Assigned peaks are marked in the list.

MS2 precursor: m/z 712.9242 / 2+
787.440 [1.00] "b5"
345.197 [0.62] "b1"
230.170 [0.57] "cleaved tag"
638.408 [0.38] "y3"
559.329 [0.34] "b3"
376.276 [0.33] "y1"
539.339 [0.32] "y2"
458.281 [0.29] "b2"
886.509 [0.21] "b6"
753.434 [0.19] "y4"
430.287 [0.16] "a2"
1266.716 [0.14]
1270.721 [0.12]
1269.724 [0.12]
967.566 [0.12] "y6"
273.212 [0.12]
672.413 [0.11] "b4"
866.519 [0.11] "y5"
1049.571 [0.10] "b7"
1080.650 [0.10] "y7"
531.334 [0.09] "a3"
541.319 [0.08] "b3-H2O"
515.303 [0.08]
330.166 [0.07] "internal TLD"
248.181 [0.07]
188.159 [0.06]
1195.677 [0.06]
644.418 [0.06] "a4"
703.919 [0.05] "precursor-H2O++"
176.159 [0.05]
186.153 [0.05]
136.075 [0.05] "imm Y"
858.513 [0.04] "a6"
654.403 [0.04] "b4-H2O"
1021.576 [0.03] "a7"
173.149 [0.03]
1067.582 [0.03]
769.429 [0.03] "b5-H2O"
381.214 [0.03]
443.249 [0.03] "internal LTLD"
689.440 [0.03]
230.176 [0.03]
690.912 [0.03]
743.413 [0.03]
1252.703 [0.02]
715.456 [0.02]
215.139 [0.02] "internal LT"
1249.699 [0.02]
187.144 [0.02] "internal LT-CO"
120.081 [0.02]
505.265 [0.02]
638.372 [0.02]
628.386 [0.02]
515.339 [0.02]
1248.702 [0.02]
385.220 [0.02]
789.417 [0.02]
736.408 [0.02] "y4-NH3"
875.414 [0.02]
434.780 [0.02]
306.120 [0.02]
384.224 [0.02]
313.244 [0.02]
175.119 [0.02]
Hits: {"[TMT6plex]-DLTLDVYK[TMT6plex]": 0.99}
Modifications: a TMT 6/10/11-plex tag on the N-terminus and a TMT 6/10/11-plex tag on K8
Molecular formula: C60[13C]8H111N11[15N]2O19
Monoisotopic mass: 1423.8328 Da
Error: +0.7 ppm
Explained intensity: 80%
Bond coverage: 7 of 7
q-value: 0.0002
Protein: ATP-binding cassette, subfamily A (ABC1), member 8a (Abca8a, D3ZCF8)
Location: 507-514
Taxon: Rattus norvegicus
Residues the ladder does not order: none

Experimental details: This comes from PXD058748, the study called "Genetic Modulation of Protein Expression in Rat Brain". The sample was prepared from Rattus norvegicus. The sample was digested using trypsin. The instrument in this experiment was Orbitrap Fusion; ions were fragmented by HCD.